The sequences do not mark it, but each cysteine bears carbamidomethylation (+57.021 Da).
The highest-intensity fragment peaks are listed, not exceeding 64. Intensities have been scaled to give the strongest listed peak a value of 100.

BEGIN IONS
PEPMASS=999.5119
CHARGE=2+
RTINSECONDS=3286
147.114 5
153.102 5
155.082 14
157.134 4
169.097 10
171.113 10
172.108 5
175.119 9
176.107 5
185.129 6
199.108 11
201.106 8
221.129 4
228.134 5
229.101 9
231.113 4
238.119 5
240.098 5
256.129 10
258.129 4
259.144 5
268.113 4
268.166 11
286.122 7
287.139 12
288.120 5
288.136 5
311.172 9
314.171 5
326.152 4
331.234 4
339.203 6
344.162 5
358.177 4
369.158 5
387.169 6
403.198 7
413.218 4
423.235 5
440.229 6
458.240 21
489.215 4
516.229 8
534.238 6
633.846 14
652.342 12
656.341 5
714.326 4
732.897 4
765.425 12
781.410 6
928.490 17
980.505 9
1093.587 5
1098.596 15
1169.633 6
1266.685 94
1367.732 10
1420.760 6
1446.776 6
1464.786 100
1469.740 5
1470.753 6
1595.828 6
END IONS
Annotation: 175.119: y1 +R, 423.235: y3 +TF, 652.342: y5 +TQ, 765.425: y6 +L, 928.490: y7 +Y, 1098.596: y9 +VA, 1169.633: y10 +A, 1266.685: y11 +P, 633.846: y11^2, 1367.732: y12 +T, 1464.786: y13 +P, 732.897: y13^2, 1595.828: y14 +M, 403.198: b4, 534.238: b5 +M, 1446.776: y13-H2O, 231.113: b2-H2O, 288.136: b3-H2O, 516.229: b5-H2O, 714.326: b7-H2O, 221.129: a2, 155.082: GP internal, 169.097: PA internal, 171.113: AV internal, 199.108: PT internal, 201.106: PM-CO internal, 229.101: PM internal, 238.119: TGP-H2O internal, 256.129: TGP internal, 268.166: PAV internal, 286.122: GPM internal, 326.152: PMP internal, 339.203: PAVA internal, 387.169: TGPM internal
Plausible peptides:
1. FTGPMPTPAVAYLTQTFR, 99%
Modifications: none
Precursor mass error: +0.6 ppm
Explained intensity: 72%
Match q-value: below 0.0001
From protein: Phosphoglucosamine mutase (glmM, B6END8)
Taxon: Aliivibrio salmonicida
Precursor neutral mass: 1997.009 Da

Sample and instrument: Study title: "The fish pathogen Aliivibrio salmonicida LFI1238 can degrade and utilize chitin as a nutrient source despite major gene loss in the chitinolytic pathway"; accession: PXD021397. The sample is from Aliivibrio salmonicida LFI1238. Sample details: strain: LFI1238; medium: minimal medium with 1% beta-chitin as sole carbon source; time: mid-exponential phase. The enzyme used for digestion was trypsin. For these measurements the instrument was Q Exactive and fragmentation was done by HCD.